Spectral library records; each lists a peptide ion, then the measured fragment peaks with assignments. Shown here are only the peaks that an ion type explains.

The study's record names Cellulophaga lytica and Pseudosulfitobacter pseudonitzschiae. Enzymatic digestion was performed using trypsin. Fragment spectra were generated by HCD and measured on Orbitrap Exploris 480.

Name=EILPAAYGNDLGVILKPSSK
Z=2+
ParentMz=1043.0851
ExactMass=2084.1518
peak_mz;height;ion
129.102;69;y1-H2O
169.097;65;int PA
215.139;165;a2
225.124;30;b2-H2O
226.156;28;int KP
240.134;118;int PAA
243.134;262;b2
356.218;66;b3
400.220;33;y4-H2O
403.199;31;int PAAY
418.230;500;y4
506.295;39;b5-H2O
546.327;160;y5
595.347;63;b6
659.411;110;y6
745.910;39;y14^2+
772.497;117;y7
781.436;72;y15^2+
816.950;33;y16^2+
856.466;46;y17-H2O^2+
856.969;68;y17-NH3^2+
865.480;999;y17^2+
922.019;200;y18^2+
928.586;95;y9
1034.080;64;prec-H2O^2+
1156.685;48;y11
1270.730;45;y12
1313.692;31;b13
1327.758;222;y13
1490.821;191;y14
1561.854;61;y15
1729.954;203;y17
END
P(correct): 99%

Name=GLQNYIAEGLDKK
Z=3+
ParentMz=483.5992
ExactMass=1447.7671
peak_mz;height;ion
101.071;177;imm Q
102.055;55;imm E
129.102;136;y1-H2O
130.087;27;y1-NH3
136.076;279;imm Y
143.118;999;a2
147.113;70;y1
171.113;211;b2
201.087;29;int AE
243.109;100;int QN
244.131;49;int DK
250.119;131;int NY-CO
275.208;230;y2
278.114;71;int NY
280.674;31;y5^2+
299.173;32;b3
336.191;57;y6-H2O^2+
345.194;30;y6^2+
380.716;83;y7^2+
390.236;88;y3
406.171;89;int QNY
437.257;41;y8^2+
503.320;32;y4
518.788;62;y9^2+
559.254;50;b5-NH3
560.341;284;y5
567.296;27;y10-NH3^2+
575.807;110;y10^2+
576.286;103;b5
630.832;254;y11-H2O^2+
631.329;441;y11-NH3^2+
639.837;107;y11^2+
671.371;71;y6-H2O
689.385;337;y6
742.408;54;y7-H2O
760.423;696;y7
873.507;257;y8
1036.569;115;y9
END
P(correct): 99%

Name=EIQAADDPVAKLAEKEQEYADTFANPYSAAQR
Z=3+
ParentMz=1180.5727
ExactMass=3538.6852
peak_mz;height;ion
101.071;206;imm Q
175.119;156;y1
215.139;338;a2
225.123;111;b2-H2O
353.182;434;b3-H2O
371.193;462;b3
374.213;128;y3
424.220;255;b4-H2O
442.229;278;b4
445.254;94;y4
495.255;108;b5-H2O
513.271;119;b5
532.286;161;y5
628.291;90;b6
743.319;165;b7
792.400;999;y7
906.443;424;y8
977.480;486;y9
983.487;100;b18^2+
983.992;151;b18^2+ 13C
1124.549;275;y10
1158.059;144;b21^2+
1158.557;267;b21^2+ 13C
1174.899;773;prec-NH3^3+
1225.593;378;y11
1322.698;104;b13
1340.626;296;y12
1366.152;94;b25-NH3^2+
1399.203;278;y25^2+
1399.698;766;y25^2+ 13C
1411.667;243;y13
1451.722;101;b14
END
P(correct): 99%